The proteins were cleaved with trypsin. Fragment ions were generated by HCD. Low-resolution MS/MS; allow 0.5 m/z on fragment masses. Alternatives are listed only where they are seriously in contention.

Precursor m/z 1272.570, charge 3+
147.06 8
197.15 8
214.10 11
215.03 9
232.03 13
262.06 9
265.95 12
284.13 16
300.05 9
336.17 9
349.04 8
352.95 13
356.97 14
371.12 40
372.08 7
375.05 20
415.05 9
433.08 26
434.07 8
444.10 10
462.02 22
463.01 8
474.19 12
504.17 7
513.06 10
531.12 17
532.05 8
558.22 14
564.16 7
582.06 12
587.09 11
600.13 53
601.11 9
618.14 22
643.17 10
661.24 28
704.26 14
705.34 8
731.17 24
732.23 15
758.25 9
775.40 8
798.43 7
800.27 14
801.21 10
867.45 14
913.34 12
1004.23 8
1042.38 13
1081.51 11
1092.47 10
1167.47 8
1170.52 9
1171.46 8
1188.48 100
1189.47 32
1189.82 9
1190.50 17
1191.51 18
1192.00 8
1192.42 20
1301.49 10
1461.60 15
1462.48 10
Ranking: {"(ac)-ATC(cam)SSSIVINDDEPGYDLDLFC(cam)IPSHYAEDLEK": "90%"}
Modifications: acetylation on the N-terminus, carbamidomethylation on C3 and carbamidomethylation on C22
Elemental formula: C165H247N39O61S2
Monoisotopic mass: 3814.6866 Da
Cleavages seen: 9 of 32
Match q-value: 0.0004
Order not fixed by the main ion series: A1-C3, S5-E13, P14-F21, P24-Y27, A28-E29, D30-E32
Fragment ions:
y1 +K: 147.06
y4 +DLE: 504.17
y6 +AE: 704.26
y10: 1188.48
y11 +I: 1301.49
y12 +C(cam): 1461.60
y20++: 1191.51
b3 +(ac)-ATC(cam): 375.05
b4 +S: 462.02
y3-H2O: 371.12
y10-H2O: 1170.52
b2-H2O: 197.15
b3-H2O: 356.97
b4-H2O: 444.10
b5-H2O: 531.12
b6-H2O: 618.14
b7-H2O or y12++: 731.17
y7 or b16-H2O++: 867.45
y3-H2O isotope: 372.08
b4 isotope: 463.01
b5-H2O isotope: 532.05
y6 isotope: 705.34
y10 isotope: 1189.47
y12 isotope: 1462.48